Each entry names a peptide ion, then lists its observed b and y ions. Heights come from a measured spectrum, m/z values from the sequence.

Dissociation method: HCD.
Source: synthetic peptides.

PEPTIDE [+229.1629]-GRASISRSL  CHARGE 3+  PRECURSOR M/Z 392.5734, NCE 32
132.102=170 [y1] 219.134=170 [y2]
222.150=400 [b2++] 231.637=20 [y4++]
257.669=110 [b3++] 287.192=130 [b1]
288.179=10 [y5++] 301.185=100 [b4++]
357.727=170 [b5++] 375.235=70 [y3]
401.243=200 [b6++] 462.267=999 [y4]
479.293=30 [b7++] 522.809=10 [b8++]
575.351=230 [y5] 662.383=180 [y6]
733.420=110 [y7]

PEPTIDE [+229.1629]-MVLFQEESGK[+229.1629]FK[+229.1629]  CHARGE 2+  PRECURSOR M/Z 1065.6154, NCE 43
361.211=999 [b1] 376.276=190 [y1]
460.279=729 [b2] 523.344=140 [y2]
573.363=400 [b3] 720.432=140 [b4]
848.490=80 [b5] 880.602=40 [y3]
937.624=70 [y4] 977.533=50 [b6]
1024.656=70 [y5] 1106.575=20 [b7]
1153.698=40 [y6] 1282.741=30 [y7]
1557.868=20 [y9]

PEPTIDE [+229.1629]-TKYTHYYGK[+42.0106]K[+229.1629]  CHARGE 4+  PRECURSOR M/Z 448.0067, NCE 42
273.694=30 [y2++] 362.216=10 [b4++]
376.276=999 [y1] 430.745=140 [b5++]
459.313=180 [b2] 512.277=70 [b6++]
533.798=20 [y6++] 546.381=60 [y2]
593.808=10 [b7++] 603.403=130 [y3]
622.376=80 [b3] 723.424=100 [b4]
766.466=120 [y4] 860.483=20 [b5]
929.529=70 [y5]

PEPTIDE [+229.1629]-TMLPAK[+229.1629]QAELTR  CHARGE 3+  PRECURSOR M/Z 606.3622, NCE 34
175.119=719 [y1] 276.167=60 [y2]
331.218=350 [b1] 389.251=460 [y3]
462.258=420 [b2] 518.293=60 [y4]
550.849=380 [b6++] 573.346=70 [y8++]
575.342=659 [b3] 589.330=120 [y5]
614.878=480 [b7++] 621.872=829 [y9++]
650.397=260 [b8++] 678.414=360 [y10++]
714.918=999 [b9++] 717.389=160 [y6]
743.432=80 [b5] 743.934=350 [y11++]
771.460=440 [b10++] 821.984=370 [b11++]
1242.737=150 [y9]

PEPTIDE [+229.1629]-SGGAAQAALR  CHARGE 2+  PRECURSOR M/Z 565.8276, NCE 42
175.119=999 [y1] 288.203=60 [y2]
317.202=100 [b1] 359.240=30 [y3]
374.224=50 [b2] 430.277=60 [y4]
431.245=80 [b3] 502.282=480 [b4]
573.319=400 [b5] 629.373=40 [y6]
700.410=40 [y7] 701.378=500 [b6]
757.432=50 [y8] 772.415=360 [b7]
814.453=130 [y9] 843.452=270 [b8]

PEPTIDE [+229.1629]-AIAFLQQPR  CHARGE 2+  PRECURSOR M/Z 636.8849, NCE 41
175.119=170 [y1] 272.172=330 [y2]
301.207=669 [b1] 400.230=70 [y3]
414.291=390 [b2] 485.328=709 [b3]
528.289=70 [y4] 632.397=999 [b4]
641.373=100 [y5] 745.481=400 [b5]
788.441=130 [y6] 859.478=280 [y7]
873.540=190 [b6] 972.562=210 [y8]
1001.598=40 [b7]

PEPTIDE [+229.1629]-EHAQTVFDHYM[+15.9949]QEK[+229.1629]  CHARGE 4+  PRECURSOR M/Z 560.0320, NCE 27
248.639=416 [b2++] 284.158=250 [b3++]
348.187=999 [b4++] 359.213=83 [b1]
376.276=250 [y1] 390.710=166 [y4++]
398.711=416 [b5++] 432.217=250 [b9+++]
448.245=83 [b6++] 472.241=166 [y5++]
486.572=166 [b10+++] 496.272=666 [b2]
505.318=250 [y2] 535.584=250 [b11+++]
540.771=166 [y6++] 567.309=416 [b3]
579.293=250 [b8++] 598.284=83 [y7++]
633.377=333 [y3] 647.823=250 [b9++]
671.819=500 [y8++] 721.353=333 [y9++]
771.877=666 [y10++] 780.412=83 [y4]

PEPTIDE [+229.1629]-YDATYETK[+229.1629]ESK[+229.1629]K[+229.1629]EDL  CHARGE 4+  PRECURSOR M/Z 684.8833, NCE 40
393.234=305 [b1] 508.260=999 [b2]
545.847=42 [y5++] 555.345=42 [y8+++]
579.298=291 [b3] 589.027=139 [y9+++]
589.363=361 [y6++] 632.042=42 [y10+++]
653.885=69 [y7++] 680.345=375 [b4]
686.396=42 [y11+++] 715.882=55 [b8++]
720.079=69 [y12+++] 733.429=111 [y4]
743.758=153 [y13+++] 780.403=125 [b9++]
782.100=97 [y14+++] 823.919=28 [b10++]
843.409=153 [b5] 883.037=69 [y9++]
947.559=42 [y10++] 972.451=180 [b6]
1002.548=28 [b11++] 1029.090=69 [y11++]
1073.499=42 [b7] 1079.614=28 [y12++]
1115.133=28 [y13++] 1172.646=42 [y14++]
1177.719=55 [y6] 1306.762=42 [y7]

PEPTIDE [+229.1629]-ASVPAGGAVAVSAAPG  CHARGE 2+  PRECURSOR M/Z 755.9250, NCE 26
173.092=999 [y2] 244.129=158 [y3]
487.308=105 [b3] 655.398=26 [b5]
769.441=53 [b7] 840.478=263 [b8]
939.546=184 [b9] 1010.583=158 [b10]
1109.652=105 [b11] 1196.684=26 [b12]
1267.721=105 [b13] 1338.758=447 [b14]

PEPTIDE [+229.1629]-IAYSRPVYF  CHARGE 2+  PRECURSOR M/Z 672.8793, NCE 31
166.086=60 [y1] 329.150=310 [y2]
343.254=430 [b1] 410.748=480 [b5++]
414.291=250 [b2] 508.808=170 [b7++]
525.271=170 [y4] 577.355=260 [b3]
590.340=460 [b8++] 664.387=240 [b4]
768.404=120 [y6] 820.488=110 [b5]
931.467=250 [y7] 1002.504=999 [y8]
1016.609=40 [b7]

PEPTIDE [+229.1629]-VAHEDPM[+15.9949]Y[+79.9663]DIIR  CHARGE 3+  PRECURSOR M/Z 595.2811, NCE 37
175.119=380 [y1] 269.171=519 [b3++]
288.203=80 [y2] 329.239=180 [b1]
333.692=240 [b4++] 391.206=999 [b5++]
400.276=669 [b2] 401.287=260 [y3]
439.732=70 [b6++] 502.220=340 [y7++]
513.250=50 [b7++] 516.314=70 [y4]
537.335=340 [b3] 666.377=90 [b4]
692.278=80 [b9++] 692.784=50 [y10++]
759.344=160 [y5] 781.404=320 [b5]
906.379=30 [y6] 1003.432=120 [y7]

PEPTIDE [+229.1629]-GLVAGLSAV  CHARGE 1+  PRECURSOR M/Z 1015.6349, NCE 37
287.192=390 [b1] 400.276=999 [b2]
499.344=759 [b3] 570.381=480 [b4]
627.403=689 [b5] 740.487=220 [b6]
827.519=170 [b7] 898.556=30 [b8]

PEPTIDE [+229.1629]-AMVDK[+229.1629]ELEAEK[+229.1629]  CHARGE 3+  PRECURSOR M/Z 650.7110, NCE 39
301.207=599 [b1] 376.276=589 [y1]
432.248=490 [b2] 502.304=130 [b5++]
505.318=260 [y2] 531.316=210 [b3]
566.825=539 [b6++] 576.355=589 [y3]
623.367=200 [b7++] 646.343=939 [b4]
652.895=999 [y7++] 687.889=519 [b8++]
705.398=340 [y4] 710.408=130 [y8++]
723.407=210 [b9++] 759.943=160 [y9++]
787.929=190 [b10++] 818.482=270 [y5]
825.463=210 [y10++] 947.525=130 [y6]
1132.644=30 [b6]

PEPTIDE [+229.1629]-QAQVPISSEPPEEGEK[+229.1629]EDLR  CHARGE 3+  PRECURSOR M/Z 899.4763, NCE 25
175.119=70 [y1] 288.203=759 [y2]
358.229=80 [b1] 403.230=30 [y3]
429.266=40 [b2] 445.269=60 [y5++]
538.301=80 [y7++] 557.324=110 [b3]
602.822=60 [y8++] 656.393=420 [b4]
715.870=20 [y10++] 764.396=999 [y11++]
828.918=40 [y12++] 866.530=30 [b6]
872.434=40 [y13++] 915.950=40 [y14++]
953.562=20 [b7] 1021.018=290 [y16++]
1070.552=60 [y17++] 1134.581=30 [y18++]
1147.599=40 [b17++] 1169.636=400 [b9]
1170.100=60 [y19++] 1205.113=739 [b18++]
1261.655=40 [b19++] 1430.732=40 [y10]
1492.785=30 [b12] 1527.785=70 [y11]
1621.827=20 [b13]